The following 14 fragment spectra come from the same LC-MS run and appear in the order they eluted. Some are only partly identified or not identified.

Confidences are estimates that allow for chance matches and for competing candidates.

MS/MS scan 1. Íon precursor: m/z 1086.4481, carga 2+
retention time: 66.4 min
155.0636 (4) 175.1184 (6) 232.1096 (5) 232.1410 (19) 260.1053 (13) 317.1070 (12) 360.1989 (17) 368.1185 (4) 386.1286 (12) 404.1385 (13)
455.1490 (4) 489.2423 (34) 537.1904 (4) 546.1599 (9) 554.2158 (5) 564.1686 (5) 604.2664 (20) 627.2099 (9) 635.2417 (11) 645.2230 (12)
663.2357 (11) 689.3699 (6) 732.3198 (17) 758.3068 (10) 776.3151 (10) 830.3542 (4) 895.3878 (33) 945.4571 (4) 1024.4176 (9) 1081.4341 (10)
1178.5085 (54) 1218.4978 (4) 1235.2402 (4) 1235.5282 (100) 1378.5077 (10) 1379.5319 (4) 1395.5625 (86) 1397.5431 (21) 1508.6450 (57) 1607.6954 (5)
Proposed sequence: SSGGDC(cam)VLC(cam)GPGEYQDEQGR at M+1 (0.99)
Elemental formula: C85H131N27O36S2
Taxon: Nematostella vectensis
Order taken from the database: S1-D5
Ion assignments: y1 at 175.1184, C(cam)V-CO internal at 232.1096, y2 at 232.1410, C(cam)V internal at 260.1053, SGGD internal at 317.1070, y3 at 360.1989, b5-H2O at 386.1286, b5 at 404.1385, y4 at 489.2423, b6-H2O at 546.1599, b6 at 564.1686, y5 at 604.2664, a7 at 635.2417, b7-H2O at 645.2230, b7 at 663.2357, y6 at 732.3198, b8-H2O at 758.3068, b8 at 776.3151, y7 at 895.3878, y8 at 1024.4176, y9 at 1081.4341, y10 at 1178.5085, y11-NH3 at 1218.4978, y11 at 1235.5282, y12-NH3 at 1378.5077, y12 at 1395.5625, y13 at 1508.6450, y14 at 1607.6954

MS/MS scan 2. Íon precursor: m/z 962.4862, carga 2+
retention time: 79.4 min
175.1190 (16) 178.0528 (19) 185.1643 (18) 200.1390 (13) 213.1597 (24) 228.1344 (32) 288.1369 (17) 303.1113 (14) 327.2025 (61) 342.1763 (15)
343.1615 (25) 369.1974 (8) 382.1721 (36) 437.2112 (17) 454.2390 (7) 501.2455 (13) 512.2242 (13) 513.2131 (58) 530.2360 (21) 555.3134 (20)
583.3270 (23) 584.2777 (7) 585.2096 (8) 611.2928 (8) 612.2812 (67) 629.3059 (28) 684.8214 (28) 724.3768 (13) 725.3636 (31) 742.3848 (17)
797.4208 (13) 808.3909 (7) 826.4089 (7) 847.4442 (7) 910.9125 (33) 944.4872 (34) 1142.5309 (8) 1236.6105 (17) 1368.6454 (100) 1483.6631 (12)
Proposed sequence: IVNLDPETEDVDLTHGR at M+1 (0.90)
Elemental formula: C81H131N23O31
Taxon: Nematostella vectensis
Order taken from the database: I1-V2, P6-E7, T8-D10, V11-D12, L13-T14, H15-G16
Ion assignments: y1 at 175.1190, a2 at 185.1643, b2 at 213.1597, b3 at 327.2025, NLD internal at 343.1615, y3 at 369.1974, b5 at 555.3134, y5 at 583.3270, y12 2+ at 684.8214, y7 at 797.4208, y10 at 1142.5309, y12 at 1368.6454, y13 at 1483.6631

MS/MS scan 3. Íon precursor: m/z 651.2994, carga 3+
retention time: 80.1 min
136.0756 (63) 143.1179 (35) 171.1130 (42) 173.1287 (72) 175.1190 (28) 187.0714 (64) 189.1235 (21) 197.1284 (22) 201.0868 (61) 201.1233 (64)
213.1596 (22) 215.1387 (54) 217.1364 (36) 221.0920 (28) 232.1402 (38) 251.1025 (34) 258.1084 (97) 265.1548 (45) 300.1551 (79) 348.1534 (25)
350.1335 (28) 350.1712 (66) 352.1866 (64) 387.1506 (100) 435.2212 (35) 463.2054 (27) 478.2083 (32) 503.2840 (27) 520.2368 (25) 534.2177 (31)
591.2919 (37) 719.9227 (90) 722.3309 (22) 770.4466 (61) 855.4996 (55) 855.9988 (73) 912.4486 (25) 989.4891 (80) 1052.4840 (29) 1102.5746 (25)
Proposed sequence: LNNRGEVEMDAMIMDGR at M+1 (0.90)
Elemental formula: C77H131N25O28S3
Taxon: Nematostella vectensis
Order taken from the database: L1-E8, M9-A11, M14-D15
Ion assignments: y1 at 175.1190, y2 at 232.1402, y4 at 478.2083, y5 at 591.2919, y6 at 722.3309, b8 at 912.4486

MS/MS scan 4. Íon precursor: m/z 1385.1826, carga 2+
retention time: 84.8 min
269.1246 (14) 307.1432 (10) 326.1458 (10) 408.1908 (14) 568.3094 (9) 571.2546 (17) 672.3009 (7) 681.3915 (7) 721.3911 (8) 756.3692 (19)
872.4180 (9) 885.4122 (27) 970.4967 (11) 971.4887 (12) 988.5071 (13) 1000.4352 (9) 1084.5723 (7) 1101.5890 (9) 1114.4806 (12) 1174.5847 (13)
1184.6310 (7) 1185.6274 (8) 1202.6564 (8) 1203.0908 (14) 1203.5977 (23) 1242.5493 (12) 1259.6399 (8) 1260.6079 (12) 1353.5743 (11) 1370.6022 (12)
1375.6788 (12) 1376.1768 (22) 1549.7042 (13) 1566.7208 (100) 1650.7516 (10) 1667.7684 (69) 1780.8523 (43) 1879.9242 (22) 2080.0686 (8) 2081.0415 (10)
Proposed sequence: YSLGPGNSLVITPVQQNDEGKYTC(cam)K at M+1 (0.99)
Elemental formula: C120H190N32O41S
Taxon: Nematostella vectensis
Order taken from the database: Y1-S2, P5-L9, P13-V14, G20-K21, C24-K25
Ion assignments: PGN internal at 269.1246, y2 at 307.1432, GPGN internal at 326.1458, y3 at 408.1908, PGNSLV internal at 568.3094, y4 at 571.2546, b7-NH3 at 672.3009, y6 at 756.3692, b9-NH3 at 872.4180, y7 at 885.4122, b10-H2O at 970.4967, b10-NH3 at 971.4887, b10 at 988.5071, y8 at 1000.4352, b11-NH3 at 1084.5723, b11 at 1101.5890, y9 at 1114.4806, y21 2+ at 1174.5847, b12-H2O at 1184.6310, b12-NH3 at 1185.6274, y22 2+ at 1203.0908, y22 2+ isotope at 1203.5977, y10 at 1242.5493, y23 2+ at 1259.6399, y11-NH3 at 1353.5743, y11 at 1370.6022, p-H2O 2+ at 1375.6788, p-NH3 2+ at 1376.1768, y13-NH3 at 1549.7042, y13 at 1566.7208, y14-NH3 at 1650.7516, y14 at 1667.7684, y15 at 1780.8523, y16 at 1879.9242

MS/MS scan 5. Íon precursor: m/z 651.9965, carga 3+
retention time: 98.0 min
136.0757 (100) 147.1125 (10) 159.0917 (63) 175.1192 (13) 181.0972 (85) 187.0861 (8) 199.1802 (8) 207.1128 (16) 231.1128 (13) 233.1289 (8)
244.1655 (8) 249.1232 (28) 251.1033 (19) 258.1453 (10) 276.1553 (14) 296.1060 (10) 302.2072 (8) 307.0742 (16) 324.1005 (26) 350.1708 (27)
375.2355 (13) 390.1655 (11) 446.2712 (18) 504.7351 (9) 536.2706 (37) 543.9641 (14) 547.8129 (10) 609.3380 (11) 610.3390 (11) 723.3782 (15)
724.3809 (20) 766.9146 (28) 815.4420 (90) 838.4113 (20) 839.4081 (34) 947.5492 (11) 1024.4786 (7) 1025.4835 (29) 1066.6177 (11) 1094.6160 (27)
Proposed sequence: YC(cam)PPSRPIIWFPYEK at M+1 (0.85); else another sequence or form (0.15)
Elemental formula: C95H133N21O22S
Taxon: Nematostella vectensis
Order taken from the database: Y1-C2, P4-F11, P12-Y13
Ion assignments: Y immonium at 136.0757, y1 at 147.1125, W immonium at 159.0917, y2-H2O at 258.1453, y2 at 276.1553, a2 at 296.1060, b2 at 324.1005, PYE internal at 390.1655, y4 at 536.2706, y13 3+ at 543.9641, y12 2+ at 766.9146, y13 2+ at 815.4420, b13 2+ at 839.4081

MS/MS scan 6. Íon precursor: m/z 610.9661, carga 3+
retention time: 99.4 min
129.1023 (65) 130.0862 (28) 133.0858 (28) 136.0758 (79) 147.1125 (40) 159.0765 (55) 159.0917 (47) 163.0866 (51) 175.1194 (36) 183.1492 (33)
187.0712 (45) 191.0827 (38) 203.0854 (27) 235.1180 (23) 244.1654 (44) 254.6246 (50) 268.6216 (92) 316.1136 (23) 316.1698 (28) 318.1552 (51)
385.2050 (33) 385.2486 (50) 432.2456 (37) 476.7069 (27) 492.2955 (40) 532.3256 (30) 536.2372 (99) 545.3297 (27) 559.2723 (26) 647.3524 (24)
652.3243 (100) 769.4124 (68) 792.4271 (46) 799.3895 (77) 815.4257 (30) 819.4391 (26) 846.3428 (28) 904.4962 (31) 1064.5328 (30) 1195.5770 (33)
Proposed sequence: HGFGHVMGEFWLGLDK at M+1 (0.90)
Elemental formula: C86H120N22O21S
Taxon: Nematostella vectensis
Order taken from the database: H1-H5, G8-E9, F10-W11, G13-D15
Ion assignments: y1-H2O at 129.1023, y1-NH3 at 130.0862, y1 at 147.1125, W immonium at 159.0917, b5 2+ at 268.6216, b6 2+ at 318.1552, y4 at 432.2456, b9 2+ at 476.7069, b5 at 536.2372, y5 at 545.3297, y9 at 1064.5328, y10 at 1195.5770

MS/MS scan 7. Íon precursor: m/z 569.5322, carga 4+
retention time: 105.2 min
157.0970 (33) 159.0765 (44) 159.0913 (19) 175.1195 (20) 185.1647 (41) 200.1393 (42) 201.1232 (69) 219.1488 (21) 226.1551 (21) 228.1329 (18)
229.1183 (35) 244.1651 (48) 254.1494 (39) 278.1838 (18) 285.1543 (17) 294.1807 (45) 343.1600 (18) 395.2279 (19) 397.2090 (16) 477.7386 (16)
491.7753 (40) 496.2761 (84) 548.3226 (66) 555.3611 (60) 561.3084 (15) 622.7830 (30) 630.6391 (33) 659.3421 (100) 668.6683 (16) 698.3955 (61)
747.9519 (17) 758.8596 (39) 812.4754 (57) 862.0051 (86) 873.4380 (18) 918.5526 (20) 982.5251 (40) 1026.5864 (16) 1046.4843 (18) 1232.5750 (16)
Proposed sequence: GTLPDHEKEFVFDVYTTFK at M+2 (0.90)
Elemental formula: C107H153N23O32
Taxon: Nematostella vectensis
Order taken from the database: G1-T2, L3-F12, D13-V14, F18-K19
Ion assignments: b2 at 159.0765, a3 at 244.1651, b3-H2O at 254.1494, y2 at 294.1807, y3 at 395.2279, y4 at 496.2761, y5 at 659.3421, y7 at 873.4380

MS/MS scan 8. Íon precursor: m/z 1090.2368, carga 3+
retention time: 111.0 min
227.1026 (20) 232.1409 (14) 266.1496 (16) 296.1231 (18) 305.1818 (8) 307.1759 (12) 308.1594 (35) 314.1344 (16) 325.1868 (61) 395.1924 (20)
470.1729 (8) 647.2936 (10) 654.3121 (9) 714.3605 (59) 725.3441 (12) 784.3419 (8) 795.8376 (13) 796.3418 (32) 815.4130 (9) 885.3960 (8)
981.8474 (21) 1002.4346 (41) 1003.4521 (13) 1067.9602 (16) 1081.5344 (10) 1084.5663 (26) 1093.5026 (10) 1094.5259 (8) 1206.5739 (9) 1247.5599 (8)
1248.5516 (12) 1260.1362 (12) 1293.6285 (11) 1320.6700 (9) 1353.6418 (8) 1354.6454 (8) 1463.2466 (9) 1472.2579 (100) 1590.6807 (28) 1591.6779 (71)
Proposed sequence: NPLPSAAVLKEEMRPEVLPDVSAVASFDASK at M+1 (0.60); else another sequence or form (0.40)
Ion assignments: y3 at 305.1818, b3-H2O at 307.1759, b3-NH3 at 308.1594, b3 at 325.1868, y6 at 654.3121, y7 at 725.3441, y28 3+ at 981.8474, y13 at 1293.6285, y28-H2O 2+ at 1463.2466, y28 2+ at 1472.2579

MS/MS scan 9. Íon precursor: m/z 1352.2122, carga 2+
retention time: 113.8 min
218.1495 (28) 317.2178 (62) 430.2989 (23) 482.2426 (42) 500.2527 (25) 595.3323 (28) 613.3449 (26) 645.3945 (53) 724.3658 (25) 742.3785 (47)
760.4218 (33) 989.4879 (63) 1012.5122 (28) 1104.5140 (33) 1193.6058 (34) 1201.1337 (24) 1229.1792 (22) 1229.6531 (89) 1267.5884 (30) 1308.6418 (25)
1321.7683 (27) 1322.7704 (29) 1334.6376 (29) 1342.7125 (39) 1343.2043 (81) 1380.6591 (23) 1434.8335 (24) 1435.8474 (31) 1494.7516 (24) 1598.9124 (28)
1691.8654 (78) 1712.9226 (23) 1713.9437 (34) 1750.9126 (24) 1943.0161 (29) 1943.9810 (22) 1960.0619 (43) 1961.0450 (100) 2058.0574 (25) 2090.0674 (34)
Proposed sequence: IMGPTIEPIKQLLYDNDDTNIVAK at M+2 (0.99)
Elemental formula: C120H197N29O39S
Taxon: Nematostella vectensis
Order taken from the database: I1-T5, I6-E7, P8-L12, N16-D17, T19-N20, A23-K24
Ion assignments: y2 at 218.1495, y3 at 317.2178, y4 at 430.2989, b5-H2O at 482.2426, b5 at 500.2527, b6-H2O at 595.3323, y6 at 645.3945, b7-H2O at 724.3658, b7 at 742.3785, y7 at 760.4218, y9 at 989.4879, y10 at 1104.5140, y11 at 1267.5884, y12 at 1380.6591, b13 at 1434.8335, b13 isotope at 1435.8474, b15 at 1712.9226, y17-NH3 at 1943.0161

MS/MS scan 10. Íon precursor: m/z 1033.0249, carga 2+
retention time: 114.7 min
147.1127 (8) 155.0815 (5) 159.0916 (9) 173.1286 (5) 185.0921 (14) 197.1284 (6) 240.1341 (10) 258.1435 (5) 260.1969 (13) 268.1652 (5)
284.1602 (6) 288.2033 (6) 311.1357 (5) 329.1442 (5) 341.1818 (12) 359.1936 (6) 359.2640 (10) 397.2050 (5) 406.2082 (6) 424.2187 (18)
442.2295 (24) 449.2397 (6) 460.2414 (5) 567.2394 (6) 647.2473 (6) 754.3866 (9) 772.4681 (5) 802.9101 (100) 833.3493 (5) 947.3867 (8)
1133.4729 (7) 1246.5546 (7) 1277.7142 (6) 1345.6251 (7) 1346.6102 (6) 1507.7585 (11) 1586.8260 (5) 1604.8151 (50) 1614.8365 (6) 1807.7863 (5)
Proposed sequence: GSLTTPPC(cam)YESVNWIVLK at M+1 (0.90)
Elemental formula: C94H146N22O28S
Taxon: Nematostella vectensis
Order taken from the database: G1-L3, P7-V12, N13-I15
Ion assignments: y1 at 147.1127, W immonium at 159.0916, b3-H2O at 240.1341, b3 at 258.1435, y2 at 260.1969, b4-H2O at 341.1818, b4 at 359.1936, y3 at 359.2640, TTPP internal at 397.2050, b5-H2O at 442.2295, b5 at 460.2414, PPC(cam)YE internal at 647.2473, y12 2+ at 754.3866, y6 at 772.4681, y13 2+ at 802.9101, y12 at 1507.7585, y13-H2O at 1586.8260, y13 at 1604.8151

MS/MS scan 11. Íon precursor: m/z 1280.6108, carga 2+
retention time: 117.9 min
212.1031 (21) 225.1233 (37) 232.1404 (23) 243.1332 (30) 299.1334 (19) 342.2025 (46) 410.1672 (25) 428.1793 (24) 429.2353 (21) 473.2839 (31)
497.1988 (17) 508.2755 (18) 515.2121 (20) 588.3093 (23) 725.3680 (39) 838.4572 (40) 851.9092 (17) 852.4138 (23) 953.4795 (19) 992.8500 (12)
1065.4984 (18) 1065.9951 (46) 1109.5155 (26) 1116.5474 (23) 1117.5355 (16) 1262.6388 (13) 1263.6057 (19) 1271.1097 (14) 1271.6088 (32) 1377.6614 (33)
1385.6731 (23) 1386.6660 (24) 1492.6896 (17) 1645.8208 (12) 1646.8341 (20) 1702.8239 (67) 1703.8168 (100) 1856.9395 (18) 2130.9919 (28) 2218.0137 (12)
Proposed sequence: WDTGEN(deam)PIFINATTTFQNPTYK at M+1 (0.25); else WDTGENPIFINATTTFQNPTYK at M+2 (0.20); else WDTGENPIFIN(deam)ATTTFQNPTYK at M+1 (0.10); else another sequence or form (0.45)
Ion assignments (first sequence): y4 at 508.2755, p-H2O 2+ at 1271.1097, y11 at 1271.6088, y12 at 1385.6731, y12 isotope at 1386.6660, y14 at 1645.8208, y14 isotope at 1646.8341, b19-H2O at 2130.9919

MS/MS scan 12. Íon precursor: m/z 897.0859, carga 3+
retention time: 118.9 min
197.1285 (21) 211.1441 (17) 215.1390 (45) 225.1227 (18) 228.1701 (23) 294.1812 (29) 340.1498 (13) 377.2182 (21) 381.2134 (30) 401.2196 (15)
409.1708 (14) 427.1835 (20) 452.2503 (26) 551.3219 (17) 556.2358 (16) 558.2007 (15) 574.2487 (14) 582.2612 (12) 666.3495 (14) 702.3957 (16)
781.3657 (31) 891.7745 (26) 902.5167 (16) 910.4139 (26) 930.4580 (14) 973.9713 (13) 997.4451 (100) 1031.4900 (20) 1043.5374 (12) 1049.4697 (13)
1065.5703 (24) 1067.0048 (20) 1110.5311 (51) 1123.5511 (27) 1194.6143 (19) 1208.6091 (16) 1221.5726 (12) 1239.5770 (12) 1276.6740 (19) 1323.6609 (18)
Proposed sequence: ELDSFIKDIC(cam)NNELSEDDVASFK at M+1 (0.95)
Elemental formula: C115H178N28O44S
Taxon: Nematostella vectensis
Order taken from the database: E1-C10, F22-K23
Ion assignments: a2 at 215.1390, b2-H2O at 225.1227, y2 at 294.1812, b3-H2O at 340.1498, y3 at 381.2134, b4-H2O at 427.1835, y4 at 452.2503, y5 at 551.3219, b5-H2O at 574.2487, y6 at 666.3495, y7 at 781.3657, y8 at 910.4139, b8-H2O at 930.4580, y9 at 997.4451, b9-H2O at 1043.5374, y10 at 1110.5311, b10 at 1221.5726, y11 at 1239.5770

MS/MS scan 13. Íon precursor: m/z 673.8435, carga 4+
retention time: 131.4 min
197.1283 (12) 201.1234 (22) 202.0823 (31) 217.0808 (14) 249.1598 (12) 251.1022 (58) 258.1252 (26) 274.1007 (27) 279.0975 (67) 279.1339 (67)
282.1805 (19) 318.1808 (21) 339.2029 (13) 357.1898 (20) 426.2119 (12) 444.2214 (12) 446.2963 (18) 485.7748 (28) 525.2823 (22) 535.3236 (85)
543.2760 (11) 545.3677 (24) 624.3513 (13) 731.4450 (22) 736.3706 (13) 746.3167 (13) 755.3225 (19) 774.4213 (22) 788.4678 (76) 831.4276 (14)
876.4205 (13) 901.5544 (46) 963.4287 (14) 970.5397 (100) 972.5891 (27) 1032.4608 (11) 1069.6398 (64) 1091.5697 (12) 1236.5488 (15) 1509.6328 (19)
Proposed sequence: SNYFNHLSSWSEGIPALGWVTVVK at M+1 (0.90)
Elemental formula: C126H183N31O35
Taxon: Nematostella vectensis
Order taken from the database: S1-N2, Y3-S8, S9-W10, S11-G13, T21-K24
Ion assignments: LS internal at 201.1234, b2 at 202.0823, SE internal at 217.0808, SEG internal at 274.1007, IPA internal at 282.1805, GIPA internal at 339.2029, LGW internal at 357.1898, GWVT internal at 444.2214, y4 at 446.2963, PALGW internal at 525.2823, y10 2+ at 535.3236, y5 at 545.3677, PALGWV internal at 624.3513, y6 at 731.4450, b13-H2O 2+ at 746.3167, b13 2+ at 755.3225, y7 at 788.4678, y8 at 901.5544, b8 at 963.4287, y9 at 972.5891, b9-H2O at 1032.4608, y10 at 1069.6398, b10 at 1236.5488, b13 at 1509.6328

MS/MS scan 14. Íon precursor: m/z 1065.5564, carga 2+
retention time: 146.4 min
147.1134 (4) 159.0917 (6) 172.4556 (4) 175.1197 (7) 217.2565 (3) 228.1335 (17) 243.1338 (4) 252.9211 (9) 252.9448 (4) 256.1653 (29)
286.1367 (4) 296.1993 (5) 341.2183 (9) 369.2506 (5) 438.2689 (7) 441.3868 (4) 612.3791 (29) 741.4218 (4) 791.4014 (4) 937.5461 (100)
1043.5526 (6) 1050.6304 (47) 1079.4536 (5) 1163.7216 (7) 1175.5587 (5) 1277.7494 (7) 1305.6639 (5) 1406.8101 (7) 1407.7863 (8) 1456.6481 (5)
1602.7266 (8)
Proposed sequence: FSMDELENILPVEPNLLR at M+1 (0.90)
Elemental formula: C95H153N23O30S
Taxon: Nematostella vectensis
Order taken from the database: F1-L6, P11-V12, P14-L17
Ion assignments: y1 at 175.1197, NI internal at 228.1335, EL internal at 243.1338, NIL internal at 341.2183, NILP internal at 438.2689, y5 at 612.3791, y6 at 741.4218, y8 at 937.5461, y9 at 1050.6304, b9 at 1079.4536, y10 at 1163.7216, y11 at 1277.7494, y12 at 1406.8101

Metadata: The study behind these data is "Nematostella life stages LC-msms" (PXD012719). Sample species: Nematostella vectensis. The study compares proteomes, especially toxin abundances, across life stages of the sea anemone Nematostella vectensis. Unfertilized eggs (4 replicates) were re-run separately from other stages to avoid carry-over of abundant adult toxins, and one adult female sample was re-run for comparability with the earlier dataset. Proteolytic enzyme: trypsin. The mass spectrometer used was Q Exactive, with HCD as the fragmentation method.